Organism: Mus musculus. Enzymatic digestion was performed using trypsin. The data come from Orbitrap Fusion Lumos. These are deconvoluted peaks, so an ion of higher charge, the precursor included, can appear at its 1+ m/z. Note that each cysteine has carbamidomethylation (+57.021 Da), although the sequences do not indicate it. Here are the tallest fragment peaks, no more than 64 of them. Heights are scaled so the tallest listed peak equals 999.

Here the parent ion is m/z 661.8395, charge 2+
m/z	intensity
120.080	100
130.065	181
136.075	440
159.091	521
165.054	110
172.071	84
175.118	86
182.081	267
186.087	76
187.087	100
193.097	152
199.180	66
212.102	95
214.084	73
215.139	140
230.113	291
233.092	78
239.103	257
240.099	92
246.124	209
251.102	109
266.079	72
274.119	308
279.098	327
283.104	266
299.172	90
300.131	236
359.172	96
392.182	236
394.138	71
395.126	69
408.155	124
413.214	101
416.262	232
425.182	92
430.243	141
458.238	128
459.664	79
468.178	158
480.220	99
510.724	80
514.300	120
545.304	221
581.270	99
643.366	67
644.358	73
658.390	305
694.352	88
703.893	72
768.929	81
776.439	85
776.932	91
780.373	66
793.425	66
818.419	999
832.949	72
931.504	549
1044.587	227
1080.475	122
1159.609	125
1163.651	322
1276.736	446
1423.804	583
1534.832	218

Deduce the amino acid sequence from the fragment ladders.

From precursor m/z 661.8395 and charge 2+, the neutral mass comes to 1321.664 Da.

y ladder, starting at 19.018 for water plus a proton, read from the C-terminus:
y1 175.118: +156.100 = R
y? 416.262: +241.144 = a gap consistent with L/I + Q
y? 545.304: +129.042 = E
y? 658.390: +113.086 = L/I
y? 818.419: +160.029 = C(+57.02)
y? 931.504: +113.085 = L/I
y? 1044.587: +113.083 = L/I
y? 1159.609: +115.022 = D
Delta mass, final y ion to intact peptide (MH+): 163.06 = Y

Start at 1.007 (a proton) and follow the b series from the N-terminus:
b2 279.098: +278.091 = a gap consistent with D + Y, or F + M, or M + M(+15.99)
b3 392.182: +113.084 = L/I

Putting the steps together: YDLLCLE(241.144 Da)R. This is not a full sequence. I and L are not distinguished.

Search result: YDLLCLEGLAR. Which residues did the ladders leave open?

GLA accounts for the 241.144 gap (calc. 241.143).
The whole peptide comes to 1321.670 Da, against 1321.664 measured.

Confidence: very strong, 99%
Fragment annotation: y1 175.12; y4 416.26; y5 545.30; y6 658.39; y7 818.42; y8 931.50; y9 1044.59; y10 1159.61; b2 279.10; b3 392.18; a2 251.10; Y immonium 136.08